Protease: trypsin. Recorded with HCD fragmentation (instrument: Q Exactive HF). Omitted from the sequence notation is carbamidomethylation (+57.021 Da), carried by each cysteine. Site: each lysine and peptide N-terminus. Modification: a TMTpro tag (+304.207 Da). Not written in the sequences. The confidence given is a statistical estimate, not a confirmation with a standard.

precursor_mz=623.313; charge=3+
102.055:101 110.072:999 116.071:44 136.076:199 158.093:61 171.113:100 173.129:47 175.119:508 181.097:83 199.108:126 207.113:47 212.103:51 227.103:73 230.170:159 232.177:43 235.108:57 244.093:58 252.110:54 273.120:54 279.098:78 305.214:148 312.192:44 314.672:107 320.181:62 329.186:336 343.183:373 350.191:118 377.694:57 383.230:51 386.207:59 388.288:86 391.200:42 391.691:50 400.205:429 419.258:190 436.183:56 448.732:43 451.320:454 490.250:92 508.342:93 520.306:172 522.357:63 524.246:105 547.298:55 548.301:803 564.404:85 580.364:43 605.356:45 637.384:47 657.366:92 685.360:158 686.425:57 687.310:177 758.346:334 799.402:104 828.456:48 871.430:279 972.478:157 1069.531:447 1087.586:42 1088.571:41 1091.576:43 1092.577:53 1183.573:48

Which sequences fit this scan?
- NEHNPTIAYAYDR (prob. 99%)

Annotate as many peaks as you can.
110.07 [H immonium]; 548.30 [b2]; 175.12 [y1]; 1069.53 [y9]; 400.21 [b4++]; 343.18 [b3++]; 758.35 [y6]; 871.43 [y7]; 136.08 [Y immonium]; 419.26 [b1]; 687.31 [y5]; 520.31 [a2]; 685.36 [b3]; 972.48 [y8]; 305.21 [whole tag]; 199.11 [internal PT]; 524.25 [y4]; 799.40 [b4]; 102.06 [E immonium]; 171.11 [internal PT-CO]; 657.37 [a3]; 490.25 [b6-H2O++]; 181.10 [internal PT-H2O]; 279.10 [internal YD]; 158.09 [y1-NH3]; 235.11 [internal AY]; 436.18 [y3-NH3]; 252.11 [internal HN]; 273.12 [y2-NH3]; 1092.58 [b7-H2O]; 383.23 [internal PTIA]; 212.10 [internal NP]; 391.69 [b4-NH3++]; 1183.57 [y10]; 207.11 [internal AY-CO]; 312.19 [internal PTI]; 448.73 [b5++]; 391.20 [b4-H2O++]

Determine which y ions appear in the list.
y1, y4, y5, y6, y7, y8, y9 and y10.

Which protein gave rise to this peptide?
Kinesin-like protein KIN-7K, chloroplastic (KIN7K, F4J8L3), residues 102 to 114; number of other genes with the same peptide: 4.